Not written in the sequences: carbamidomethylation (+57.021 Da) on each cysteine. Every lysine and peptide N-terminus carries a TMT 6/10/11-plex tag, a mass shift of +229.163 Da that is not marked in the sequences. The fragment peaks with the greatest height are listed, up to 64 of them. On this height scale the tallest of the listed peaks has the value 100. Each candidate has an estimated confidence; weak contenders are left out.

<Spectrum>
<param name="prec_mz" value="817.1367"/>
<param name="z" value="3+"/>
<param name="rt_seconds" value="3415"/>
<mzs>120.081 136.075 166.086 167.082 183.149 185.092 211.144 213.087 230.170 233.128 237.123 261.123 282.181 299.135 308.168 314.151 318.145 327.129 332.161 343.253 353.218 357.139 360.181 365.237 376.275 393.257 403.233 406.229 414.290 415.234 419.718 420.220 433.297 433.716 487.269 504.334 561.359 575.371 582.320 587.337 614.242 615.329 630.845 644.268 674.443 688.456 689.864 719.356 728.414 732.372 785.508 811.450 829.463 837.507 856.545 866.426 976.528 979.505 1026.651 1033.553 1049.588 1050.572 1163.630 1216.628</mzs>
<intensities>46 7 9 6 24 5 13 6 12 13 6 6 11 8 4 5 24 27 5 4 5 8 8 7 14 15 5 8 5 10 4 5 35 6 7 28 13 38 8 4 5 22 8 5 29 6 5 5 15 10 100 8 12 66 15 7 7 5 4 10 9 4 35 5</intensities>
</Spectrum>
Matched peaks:
  376.28 y(1) +K
  433.30 y(2) +G
  504.33 y(3) +A
  575.37 y(4) +A
  688.46 y(5) +I
  785.51 y(6) +P
  393.26 y(6)^2+
  856.55 y(7) +A
  1026.65 y(9) +GL
  343.25 b(1) +I
  414.29 b(2) +A
  561.36 b(3) +F
  674.44 b(4) +I
  837.51 b(5) +Y
  1049.59 b(7) +PD
  1163.63 b(8) +N
  183.15 PI-CO internal
  185.09 PD-CO internal
  211.14 PI internal
  213.09 PD internal
  233.13 YP-CO internal
  261.12 YP internal
  282.18 LAP internal
  318.15 PYG internal
  327.13 PDN internal
  353.22 APIA internal
  644.27 PDNPYG internal
  120.08 imm. F
  136.08 imm. Y
  230.17 tag ion
Best hit: IAFIYPDNPYGLAPIAAGK
Match probability: 0.99
Modified residues: only the fixed ones
Theoretical neutral mass: 2448.3823 Da
Mass error: +2.5 ppm
Explained intensity: 71%
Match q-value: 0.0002
Neutral mass: 2448.388 Da
Residues whose order the peaks leave open: P6-D7, P9-Y10, G11-L12

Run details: This one is from Oceanidesulfovibrio marinus. Conditions of this sample: run type: fraction series; strain: CS1; material: cells. Digest: trypsin. Which instrument and fragmentation? Q Exactive Plus and HCD.